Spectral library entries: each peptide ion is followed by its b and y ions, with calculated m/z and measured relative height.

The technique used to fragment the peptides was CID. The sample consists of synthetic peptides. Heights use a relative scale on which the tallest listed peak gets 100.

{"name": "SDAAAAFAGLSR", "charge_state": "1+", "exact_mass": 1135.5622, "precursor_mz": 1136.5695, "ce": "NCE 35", "mz_array": [934.51, 432.26, 721.40, 503.29, 792.44, 863.47, 650.36, 762.34, 705.32, 487.21, 875.43, 634.28, 1049.54, 416.18, 375.24, 962.46], "intensity_array": [100, 2, 2, 2, 2, 1, 1, 1, 1, 1, 1, 1, 1, 1, 1, 1], "annotation": ["y_10", "y_4", "y_7", "y_5", "y_8", "y_9", "y_6", "b_9", "b_8", "b_6", "b_10", "b_7", "y_11", "b_5", "y_3", "b_11"]}

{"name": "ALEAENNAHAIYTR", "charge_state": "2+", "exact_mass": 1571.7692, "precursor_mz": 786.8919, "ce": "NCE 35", "mz_array": [1134.55, 439.23, 760.41, 623.35, 630.31, 552.31, 1059.53, 950.43, 1021.47, 694.83, 831.45, 1188.58, 945.49, 1297.62, 1259.61, 594.79, 530.27, 751.37, 314.17, 276.17, 742.34, 1398.66, 813.37, 1388.66, 385.21, 514.25, 628.29, 649.31, 416.23, 699.84, 473.25, 511.24], "intensity_array": [100, 98, 91, 79, 73, 65, 64, 55, 49, 49, 47, 38, 36, 22, 22, 19, 13, 13, 11, 11, 8, 8, 8, 7, 6, 5, 4, 2, 1, 1, 1, 1], "annotation": ["b_11", "y_3", "y_6", "y_5", "y_11++", "y_4", "y_9", "b_9", "b_10", "y_12++", "y_7", "y_10", "y_8", "b_12", "y_11", "y_10++", "y_9++", "y_13++", "b_3", "y_2", "b_7", "b_13", "b_8", "y_12", "b_4", "b_5", "b_6", "b_12++", "y_7++", "b_13++", "y_8++", "b_10++"]}

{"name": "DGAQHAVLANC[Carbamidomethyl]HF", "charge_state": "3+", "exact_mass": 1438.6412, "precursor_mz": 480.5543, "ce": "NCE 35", "mz_array": [648.26, 577.22, 396.70, 761.34, 679.32, 381.17, 432.22, 340.16, 463.18, 634.30, 324.63, 598.79, 792.40, 637.79, 166.09, 580.25, 466.23, 534.76, 662.81, 430.71, 289.11, 244.09, 489.24, 173.06, 303.15, 569.26, 509.21, 863.44, 290.63, 860.41, 232.09, 255.11, 931.45, 152.08, 1137.51, 1068.50, 977.48], "intensity_array": [100, 92, 71, 63, 58, 54, 51, 49, 41, 36, 33, 20, 20, 18, 14, 14, 11, 11, 10, 9, 8, 7, 7, 7, 6, 6, 4, 4, 2, 2, 1, 1, 1, 1, 1, 1, 1], "annotation": ["y_5", "y_4", "b_8++", "y_6", "b_7", "y_6++", "b_9++", "b_7++", "y_3", "y_11++", "y_5++", "y_10++", "b_8", "b_12++", "y_1", "b_6", "y_8++", "y_9++", "y_12++", "y_7++", "y_4++", "b_3", "b_10++", "b_2", "y_2", "b_11++", "b_5", "b_9", "b_6++", "y_7", "y_3++", "b_5++", "y_8", "y_2++", "b_11", "y_9", "b_10"]}

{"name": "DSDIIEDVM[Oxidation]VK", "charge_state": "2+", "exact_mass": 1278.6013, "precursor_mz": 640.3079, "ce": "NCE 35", "mz_array": [849.44, 736.35, 431.18, 544.26, 318.09, 607.31, 393.22, 887.40, 673.30, 962.52, 1133.50, 492.29, 1034.43, 788.33, 1077.55, 539.28, 246.18, 203.07, 425.22, 481.76, 582.79, 304.16], "intensity_array": [100, 75, 37, 34, 22, 21, 14, 11, 11, 8, 8, 7, 5, 5, 4, 4, 2, 1, 1, 1, 1, 1], "annotation": ["y_7", "y_6", "b_4", "b_5", "b_3", "y_5", "y_3", "b_8", "b_6", "y_8", "b_10", "y_4", "b_9", "b_7", "y_9", "y_9++", "y_2", "b_2", "y_7++", "y_8++", "y_10++", "y_5++"]}

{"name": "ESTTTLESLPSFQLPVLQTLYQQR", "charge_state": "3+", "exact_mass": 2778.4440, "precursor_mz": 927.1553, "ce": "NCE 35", "mz_array": [909.50, 594.30, 962.47, 1009.56, 1245.69, 966.04, 623.35, 808.43, 707.38, 936.49, 849.38, 762.35, 431.24, 1049.57, 679.89, 817.46, 1534.76, 1130.62, 860.97, 303.18, 743.92, 633.31, 1421.68, 525.29, 1293.62, 1148.64, 1146.55, 468.75, 1059.52, 520.22, 1231.67, 1325.71, 1282.19, 1358.78, 354.20, 419.18, 318.13, 1486.84, 1730.88, 1843.97, 1633.91, 1631.82], "intensity_array": [100, 18, 12, 9, 9, 9, 8, 8, 5, 5, 5, 4, 4, 3, 3, 3, 3, 3, 2, 2, 2, 2, 2, 2, 2, 2, 1, 1, 1, 1, 1, 1, 1, 1, 1, 1, 1, 1, 1, 1, 1, 1], "annotation": ["y_15++", "y_4", "b_9", "y_17++", "y_10", "y_16++", "y_10++", "y_6", "y_5", "y_7", "b_8", "b_7", "y_3", "y_8", "y_11++", "y_13++", "b_14", "y_19++", "y_14++", "y_2", "y_12++", "b_6", "b_13", "y_8++", "b_12", "y_9", "b_11", "y_7++", "b_10", "b_5", "y_21++", "y_23++", "y_22++", "y_11", "y_5++", "b_4", "b_3", "y_12", "b_16", "b_17", "y_13", "b_15"]}

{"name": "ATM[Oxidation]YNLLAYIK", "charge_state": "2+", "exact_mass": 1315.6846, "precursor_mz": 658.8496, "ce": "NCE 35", "mz_array": [572.81, 423.26, 494.30, 997.57, 607.38, 1057.50, 260.20, 894.44, 834.51, 1170.59, 823.40, 720.47, 623.33, 1144.61, 710.32, 597.23, 483.19, 320.13, 499.29, 304.19, 1245.65], "intensity_array": [100, 63, 61, 46, 42, 41, 29, 26, 26, 25, 18, 18, 15, 14, 13, 9, 8, 6, 5, 1, 1], "annotation": ["y_9++", "y_3", "y_4", "y_8", "y_5", "b_9", "y_2", "b_8", "y_7", "b_10", "b_7", "y_6", "y_10++", "y_9", "b_6", "b_5", "b_4", "b_3", "y_8++", "y_5++", "y_10"]}

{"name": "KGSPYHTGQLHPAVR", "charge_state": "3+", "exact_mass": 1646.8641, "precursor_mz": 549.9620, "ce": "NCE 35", "mz_array": [442.28, 760.39, 603.80, 535.27, 688.37, 579.34, 731.88, 478.73, 489.78, 533.27, 692.42, 877.50, 670.33, 558.31, 737.38, 290.17, 439.25, 639.84, 1069.54, 346.71, 335.67, 175.12, 978.55, 652.33, 386.19, 273.16, 414.70, 771.38, 820.48, 956.46, 828.40, 345.22, 221.64, 186.12, 410.74, 274.19, 1115.61, 370.21, 267.14, 1206.60, 173.12, 1278.67], "intensity_array": [100, 79, 58, 43, 41, 26, 20, 15, 14, 13, 12, 11, 11, 10, 10, 8, 6, 6, 6, 5, 5, 4, 4, 4, 4, 4, 4, 3, 3, 3, 3, 2, 2, 2, 2, 1, 1, 1, 1, 1, 1, 1], "annotation": ["y_4", "y_14++", "b_11++", "b_10++", "y_12++", "y_5", "y_13++", "b_9++", "y_9++", "b_5", "y_6", "y_8", "b_6", "y_10++", "b_14++", "y_5++", "y_8++", "y_11++", "b_10", "y_6++", "b_6++", "y_1", "y_9", "b_12++", "b_7++", "b_3", "b_8++", "b_7", "y_7", "b_9", "b_8", "y_3", "y_4++", "b_2", "y_7++", "y_2", "y_10", "b_4", "b_5++", "b_11", "y_3++", "y_11"]}